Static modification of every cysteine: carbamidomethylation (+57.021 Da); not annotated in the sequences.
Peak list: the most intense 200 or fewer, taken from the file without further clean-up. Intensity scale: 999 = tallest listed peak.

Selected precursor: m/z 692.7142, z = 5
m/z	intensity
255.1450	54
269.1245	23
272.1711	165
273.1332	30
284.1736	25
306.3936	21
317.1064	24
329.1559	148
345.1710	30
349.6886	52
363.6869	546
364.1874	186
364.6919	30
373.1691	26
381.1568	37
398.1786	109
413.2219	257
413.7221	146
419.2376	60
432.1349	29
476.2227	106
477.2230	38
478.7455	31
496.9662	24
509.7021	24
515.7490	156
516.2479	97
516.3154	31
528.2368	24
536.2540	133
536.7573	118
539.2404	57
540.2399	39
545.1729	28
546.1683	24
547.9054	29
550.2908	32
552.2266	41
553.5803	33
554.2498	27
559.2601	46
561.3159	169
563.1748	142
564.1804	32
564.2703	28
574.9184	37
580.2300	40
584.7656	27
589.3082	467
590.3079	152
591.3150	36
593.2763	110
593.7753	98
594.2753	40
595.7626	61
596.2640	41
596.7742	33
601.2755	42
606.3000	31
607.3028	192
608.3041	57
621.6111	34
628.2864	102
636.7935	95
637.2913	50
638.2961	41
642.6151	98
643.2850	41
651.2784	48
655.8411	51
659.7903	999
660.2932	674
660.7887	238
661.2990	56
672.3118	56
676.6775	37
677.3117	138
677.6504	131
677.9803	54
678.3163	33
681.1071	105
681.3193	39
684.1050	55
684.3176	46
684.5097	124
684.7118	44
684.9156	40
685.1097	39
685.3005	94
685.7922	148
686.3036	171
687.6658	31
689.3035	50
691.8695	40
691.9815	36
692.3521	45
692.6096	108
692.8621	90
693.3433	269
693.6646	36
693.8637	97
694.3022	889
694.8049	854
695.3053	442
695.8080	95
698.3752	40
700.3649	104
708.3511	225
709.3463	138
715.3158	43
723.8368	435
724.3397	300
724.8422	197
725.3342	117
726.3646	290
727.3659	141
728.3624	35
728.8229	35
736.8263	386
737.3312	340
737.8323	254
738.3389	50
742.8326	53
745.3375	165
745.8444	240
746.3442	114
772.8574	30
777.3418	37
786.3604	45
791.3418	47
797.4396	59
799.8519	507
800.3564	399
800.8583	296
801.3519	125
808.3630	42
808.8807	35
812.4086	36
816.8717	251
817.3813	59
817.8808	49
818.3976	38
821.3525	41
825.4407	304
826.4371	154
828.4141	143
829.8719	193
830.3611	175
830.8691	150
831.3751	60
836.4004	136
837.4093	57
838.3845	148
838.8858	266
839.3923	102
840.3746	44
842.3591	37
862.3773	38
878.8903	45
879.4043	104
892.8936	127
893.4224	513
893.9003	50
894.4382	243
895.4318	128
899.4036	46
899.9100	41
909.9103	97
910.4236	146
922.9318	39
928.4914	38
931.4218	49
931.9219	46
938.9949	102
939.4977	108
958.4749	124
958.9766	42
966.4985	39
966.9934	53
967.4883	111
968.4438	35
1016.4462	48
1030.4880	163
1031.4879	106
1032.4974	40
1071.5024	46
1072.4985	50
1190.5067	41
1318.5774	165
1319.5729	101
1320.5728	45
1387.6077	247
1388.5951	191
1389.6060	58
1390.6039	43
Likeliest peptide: RGDFIHVMDNSDPNWWK(carb)GACHGQTGMFPR
Probability correct: 99%
Not ruled out: none close
Modifications: carbamylation on K17
Chemical formula: C150H215N47O43S3
Precursor mass error: +2.9 ppm
Explained intensity: 56%
Bonds covered: 23 of 28
Protein match: Growth factor receptor-bound protein 2 (GRB2, P62993)
Residues: 179-207
Measured neutral mass: 3458.535 Da
Residues the ladder does not order: R1-D3, G18-A19, G25-M26, P28-R29
Interpreted peaks: 659.7903 y12^2 | 660.2932 y12^2 iso1 | 363.6869 b6^2 | 893.4224 y8 | 799.8519 b14^2 | 589.3082 b5 | 800.3564 b14^2 iso1 | 736.8263 y13-17^2 | 737.3312 y13-17^2 iso1 | 825.4407 b7 | 800.8583 b14^2 iso2 | 726.3646 b6 | 838.8858 y14^2 iso1 | 413.2219 b7^2 | 737.8323 y13-17^2 iso2 | 1387.6077 b12 | 745.8444 y13^2 iso1 | 660.7887 y12^2 iso2 | 708.3511 y6 | 829.8719 y14-17^2 | 607.3028 y5 | 364.1874 b6^2 iso1 | 561.3159 a5 | 745.3375 y13^2 | 272.1711 y2 | 1318.5774 y12 | 1030.4880 y9 | 515.7490 y9^2 | 826.4371 b7 iso1 | 590.3079 b5 iso1 | 329.1559 b3 | 685.7922 b12-17^2 | 838.3845 y14^2 | 413.7221 b7^2 iso1 | 727.3659 b6 iso1 | 836.4004 y7 | 536.2540 b9^2 | 892.8936 b15^2 | 536.7573 b9^2 iso1 | 746.3442 y13^2 iso2 | 593.2763 b10^2 | 398.1786 internal PNW | 476.2227 b4 | 1031.4879 y9 iso1 | 628.2864 b11-17^2 | 839.3923 y14^2 iso2 | 1319.5729 y12 iso1 | 593.7753 b10^2 iso1 | 516.2479 y9^2 iso1 | 636.7935 b11^2 | 685.3005 b12-18^2 | 595.7626 y10^2 | 419.2376 y3 | 797.4396 a7 | 837.4093 y7 iso1 | 608.3041 y5 iso1 | 255.1450 y2-17 | 742.8326 b13^2 | 637.2913 b11^2 iso1 | 738.3389 y13-17^2 iso3 | 1072.4985 b9 iso1 | 689.3035 p-17^5 | 931.4218 y15^2 | 651.2784 y12-17^2 | 791.3418 b14-17^2 | 559.2601 y14^3 | 1071.5024 b9 | 931.9219 y15^2 iso1 | 1320.5728 y12 iso2 | 1190.5067 y10 | 596.2640 y10^2 iso1 | 698.3752 a6 | 1032.4974 y9 iso2 | 594.2753 b10^2 iso2 | 477.2230 b4 iso1 | 818.3976 y7-18 | 591.3150 b5 iso2 | 478.7455 b8^2 | 364.6919 b6^2 iso2 | 432.1349 internal DNSD | 584.7656 b10-17^2 | 317.1064 internal DNS

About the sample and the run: The origin of the sample is Homo sapiens. The sample: strain: LoVo. The digesting enzyme was trypsin. How were the ions fragmented? By HCD.